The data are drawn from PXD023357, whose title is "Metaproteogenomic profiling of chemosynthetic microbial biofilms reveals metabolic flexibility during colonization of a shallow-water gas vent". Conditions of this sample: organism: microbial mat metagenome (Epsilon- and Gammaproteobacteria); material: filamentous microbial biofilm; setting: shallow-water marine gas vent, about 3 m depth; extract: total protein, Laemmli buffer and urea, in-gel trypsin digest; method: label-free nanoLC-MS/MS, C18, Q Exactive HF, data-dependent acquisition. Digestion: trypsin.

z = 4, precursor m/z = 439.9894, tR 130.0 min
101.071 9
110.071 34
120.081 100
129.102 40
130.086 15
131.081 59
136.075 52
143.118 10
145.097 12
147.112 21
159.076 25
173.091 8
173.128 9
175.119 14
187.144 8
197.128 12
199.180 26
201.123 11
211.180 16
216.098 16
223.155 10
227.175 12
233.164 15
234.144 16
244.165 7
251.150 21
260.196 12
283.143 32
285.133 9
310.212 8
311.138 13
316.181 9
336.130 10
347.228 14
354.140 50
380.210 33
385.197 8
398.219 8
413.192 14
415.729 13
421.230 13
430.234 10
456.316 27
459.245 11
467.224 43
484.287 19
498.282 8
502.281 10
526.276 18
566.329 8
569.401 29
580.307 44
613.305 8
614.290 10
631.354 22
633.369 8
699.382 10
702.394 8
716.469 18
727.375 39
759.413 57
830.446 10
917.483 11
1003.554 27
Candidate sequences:
- TDHILFISAGAFHLSK, almost certain
PTMs: none
Monoisotopic mass: 1755.9308 Da
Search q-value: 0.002
Order taken from the database: T1-H3
Peak assignments: y1 = 147.11 | y2 = 234.14 | y3 = 347.23 | y4 = 484.29 | y5 = 631.35 | y5^2 = 316.18 | y6 = 702.39 | y7 = 759.41 | y7^2 = 380.21 | y8 = 830.45 | y8^2 = 415.73 | y9 = 917.48 | y9^2 = 459.25 | b3 = 354.14 | b4 = 467.22 | b5 = 580.31 | b6 = 727.38 | y1-H2O = 129.10 | y1-NH3 = 130.09 | b3-H2O = 336.13 | a6 = 699.38 | int. SA-CO = 131.08 | int. SA = 159.08 | int. IS-CO = 173.13 | int. IL-CO = 199.18 | int. IS = 201.12 | int. SAG = 216.10 | int. HI-CO = 223.16 | int. IL = 227.18 | int. HI = 251.15 | int. FH = 285.13 | int. FHL = 398.22 | int. GAFH = 413.19 | imm(H) = 110.07 | imm(F) = 120.08